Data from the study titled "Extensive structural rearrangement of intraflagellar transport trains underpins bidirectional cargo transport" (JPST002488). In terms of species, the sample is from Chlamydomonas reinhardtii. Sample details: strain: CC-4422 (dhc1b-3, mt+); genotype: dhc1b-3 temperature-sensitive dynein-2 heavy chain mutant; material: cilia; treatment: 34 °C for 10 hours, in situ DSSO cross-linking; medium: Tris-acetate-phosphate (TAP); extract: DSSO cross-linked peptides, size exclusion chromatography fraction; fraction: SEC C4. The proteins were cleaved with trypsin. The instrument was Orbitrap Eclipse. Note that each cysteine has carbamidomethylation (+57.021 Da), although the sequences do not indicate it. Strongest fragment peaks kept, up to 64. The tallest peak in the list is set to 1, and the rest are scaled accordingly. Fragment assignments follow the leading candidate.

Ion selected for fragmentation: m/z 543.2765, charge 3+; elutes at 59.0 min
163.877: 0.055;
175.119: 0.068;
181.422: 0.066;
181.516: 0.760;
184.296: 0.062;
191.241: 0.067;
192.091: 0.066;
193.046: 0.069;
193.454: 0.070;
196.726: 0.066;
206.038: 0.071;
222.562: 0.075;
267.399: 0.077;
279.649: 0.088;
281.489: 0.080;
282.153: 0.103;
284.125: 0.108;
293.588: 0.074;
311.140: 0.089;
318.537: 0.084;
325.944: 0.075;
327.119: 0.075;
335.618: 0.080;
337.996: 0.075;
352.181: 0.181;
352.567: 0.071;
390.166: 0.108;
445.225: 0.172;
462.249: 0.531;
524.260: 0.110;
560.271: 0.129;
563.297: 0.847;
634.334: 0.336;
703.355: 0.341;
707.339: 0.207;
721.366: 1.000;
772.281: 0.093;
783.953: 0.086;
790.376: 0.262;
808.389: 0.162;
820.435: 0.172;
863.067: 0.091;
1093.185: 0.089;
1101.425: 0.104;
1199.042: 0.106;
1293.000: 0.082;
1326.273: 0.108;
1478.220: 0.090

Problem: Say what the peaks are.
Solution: y1 at 175.119 | y4 at 462.249 | y5 at 563.297 | y5^2+ at 282.153 | y6 at 634.334 | y7 at 721.366 | y8 at 820.435 | b5 at 560.271 | b6 at 707.339 | b7 at 808.389 | y4-NH3 at 445.225 | y7-H2O at 703.355 | y7-H2O^2+ at 352.181 | b7-H2O at 790.376 | internal-GPE at 284.125 | internal-YF at 311.140 | internal-PEY at 390.166

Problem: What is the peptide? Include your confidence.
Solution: IGPEYFTVSATGVMR
Estimated confidence: 99%

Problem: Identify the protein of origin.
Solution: AAA+ ATPase domain-containing protein (CHLRE_16g685450v5, A0A2K3CUR8), residues 206 to 220.

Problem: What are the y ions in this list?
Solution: y1, y4, y5, y6, y7 and y8.

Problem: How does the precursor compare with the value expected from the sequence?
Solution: The calculated m/z comes out at 543.2765, for an error of +0.1 ppm.